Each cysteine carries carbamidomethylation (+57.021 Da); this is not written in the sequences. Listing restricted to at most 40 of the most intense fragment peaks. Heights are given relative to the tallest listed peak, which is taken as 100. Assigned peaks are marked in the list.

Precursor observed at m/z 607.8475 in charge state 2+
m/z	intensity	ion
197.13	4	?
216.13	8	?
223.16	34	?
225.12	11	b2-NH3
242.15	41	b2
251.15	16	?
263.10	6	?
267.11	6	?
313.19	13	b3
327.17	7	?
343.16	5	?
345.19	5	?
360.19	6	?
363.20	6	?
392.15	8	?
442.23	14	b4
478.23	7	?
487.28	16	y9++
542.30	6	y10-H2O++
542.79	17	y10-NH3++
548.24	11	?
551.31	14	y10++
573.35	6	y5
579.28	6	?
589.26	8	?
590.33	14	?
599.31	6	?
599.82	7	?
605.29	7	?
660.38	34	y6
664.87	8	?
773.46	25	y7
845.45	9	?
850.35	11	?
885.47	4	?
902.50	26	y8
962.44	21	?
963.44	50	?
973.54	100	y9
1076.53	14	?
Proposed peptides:
* LQAEISQAARK, 0.99
Mass error: +2.1 ppm | Order not fixed by the main ion series: Q7-K11

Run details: The sample analysed here came from Homo sapiens. Proteins were cut into peptides with trypsin. The fragmentation method was HCD.